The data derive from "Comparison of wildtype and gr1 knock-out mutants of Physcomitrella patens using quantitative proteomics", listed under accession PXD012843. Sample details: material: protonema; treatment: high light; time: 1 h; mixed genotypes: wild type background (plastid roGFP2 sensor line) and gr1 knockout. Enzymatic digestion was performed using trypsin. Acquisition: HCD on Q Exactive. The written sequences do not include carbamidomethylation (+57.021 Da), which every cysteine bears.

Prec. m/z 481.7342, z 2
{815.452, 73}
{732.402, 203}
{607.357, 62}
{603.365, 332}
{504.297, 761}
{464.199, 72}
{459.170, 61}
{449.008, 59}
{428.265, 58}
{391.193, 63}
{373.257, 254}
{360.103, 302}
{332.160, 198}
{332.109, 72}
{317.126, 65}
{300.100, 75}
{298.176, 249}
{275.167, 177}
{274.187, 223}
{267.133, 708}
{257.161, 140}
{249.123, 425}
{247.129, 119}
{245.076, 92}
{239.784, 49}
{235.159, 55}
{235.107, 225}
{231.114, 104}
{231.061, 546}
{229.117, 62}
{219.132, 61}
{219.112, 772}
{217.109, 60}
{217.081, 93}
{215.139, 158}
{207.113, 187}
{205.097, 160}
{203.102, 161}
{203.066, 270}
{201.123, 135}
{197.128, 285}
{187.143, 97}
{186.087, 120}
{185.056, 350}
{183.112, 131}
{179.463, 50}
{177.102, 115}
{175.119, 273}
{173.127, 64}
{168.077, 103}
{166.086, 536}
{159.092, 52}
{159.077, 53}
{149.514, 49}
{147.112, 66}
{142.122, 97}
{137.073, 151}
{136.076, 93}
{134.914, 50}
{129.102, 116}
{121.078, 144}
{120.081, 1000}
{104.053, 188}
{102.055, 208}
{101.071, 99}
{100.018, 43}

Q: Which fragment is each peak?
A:
mz,ion
175.119,y1 +R
274.187,y2 +V
373.257,y3 +V
504.297,y4 +M
603.365,y5 +V
732.402,y6 +E
231.061,b2 +DD
360.103,b3 +E
459.170,b4 +V
257.161,y2-NH3
203.066,a2
332.109,a3
102.055,imm(E)
104.053,imm(M)

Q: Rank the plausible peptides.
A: DDEVMVVR
Confidence in the match: very high

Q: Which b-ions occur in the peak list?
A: b2, b3 and b4.

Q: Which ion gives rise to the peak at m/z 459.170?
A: m/z 459.170, ion b4, the first 4 residues (DDEV), charge 1+.